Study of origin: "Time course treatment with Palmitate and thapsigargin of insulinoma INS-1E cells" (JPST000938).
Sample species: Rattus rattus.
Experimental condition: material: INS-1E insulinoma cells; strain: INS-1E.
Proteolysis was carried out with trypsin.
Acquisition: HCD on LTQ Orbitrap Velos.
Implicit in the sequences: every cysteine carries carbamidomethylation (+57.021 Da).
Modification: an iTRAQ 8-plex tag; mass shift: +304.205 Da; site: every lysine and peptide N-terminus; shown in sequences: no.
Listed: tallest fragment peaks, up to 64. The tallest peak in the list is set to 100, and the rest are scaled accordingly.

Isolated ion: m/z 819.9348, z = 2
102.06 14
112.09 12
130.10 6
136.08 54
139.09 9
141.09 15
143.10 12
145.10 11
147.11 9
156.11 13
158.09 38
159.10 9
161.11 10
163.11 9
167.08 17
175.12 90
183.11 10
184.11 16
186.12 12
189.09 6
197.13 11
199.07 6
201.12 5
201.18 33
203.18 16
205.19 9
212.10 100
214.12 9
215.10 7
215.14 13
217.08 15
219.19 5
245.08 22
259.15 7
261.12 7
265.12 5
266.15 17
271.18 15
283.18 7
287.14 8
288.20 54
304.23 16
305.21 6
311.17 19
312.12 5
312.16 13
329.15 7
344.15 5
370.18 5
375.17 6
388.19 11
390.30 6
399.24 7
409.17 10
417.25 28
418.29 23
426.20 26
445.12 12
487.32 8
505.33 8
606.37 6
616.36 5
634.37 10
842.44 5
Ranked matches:
1. LSEYPNVDELR [99%]
Formula: C65[13C]7H115N18[15N]O24 | Precursor mass error: -1.0 ppm | Protein match: Rho guanine nucleotide exchange factor 12 (Arhgef12, Q5BMA6) | Location: 1001-1011 | Neutral mass: 1637.855 Da | Order not fixed by the main ion series: P5-D8
Assigned peaks: 175.12 y1, 136.08 imm. Y, 288.20 y2, 158.09 y1-NH3, 417.25 y3, 426.20 internal PNVD, 418.29 b1, 311.17 internal PNV, 271.18 y2-NH3, 102.06 imm. E, 112.09 imm. R-NH3, 634.37 b3, 505.33 b2, 487.32 b2-H2O, 399.24 y3-H2O, 329.15 internal NVD, 390.30 a1, 606.37 a3, 305.21 whole tag, 375.17 internal YPN, 344.15 internal VDE, 842.44 y7, 616.36 b3-H2O